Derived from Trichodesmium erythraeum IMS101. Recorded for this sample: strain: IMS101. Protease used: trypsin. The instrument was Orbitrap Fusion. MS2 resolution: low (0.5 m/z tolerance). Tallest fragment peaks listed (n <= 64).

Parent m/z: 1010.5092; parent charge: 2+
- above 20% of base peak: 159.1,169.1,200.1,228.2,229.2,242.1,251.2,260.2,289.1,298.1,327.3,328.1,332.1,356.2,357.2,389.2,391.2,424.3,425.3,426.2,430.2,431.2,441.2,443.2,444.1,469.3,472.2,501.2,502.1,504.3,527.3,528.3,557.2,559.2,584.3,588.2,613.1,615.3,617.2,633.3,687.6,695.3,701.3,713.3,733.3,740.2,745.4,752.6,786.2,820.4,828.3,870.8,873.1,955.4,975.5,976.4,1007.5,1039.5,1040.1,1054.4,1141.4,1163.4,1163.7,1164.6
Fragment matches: {"242.1": "b3", "260.2": "y2", "356.2": "b4", "391.2": "y3", "469.3": "b5", "504.3": "y4", "584.3": "b6", "615.3": "y5-H2O", "633.3": "y5", "975.5": "y8", "1163.7": "y10"}
Sequence: GAINIDC[Carbamidomethyl]ITSDQVEIMLK
Confidence in the match: fairly confident
Elemental formula: C85H146N22O30S2 | Monoisotopic mass: 2019.0017 Da | Error: +1.1 ppm | Protein: MscS Mechanosensitive ion channel (Tery_4761, Q10VK9) | Residues: 288-305 | Residues whose order the peaks leave open: G1-I3, C7-I8, T9-S10, D11-V13, L17-K18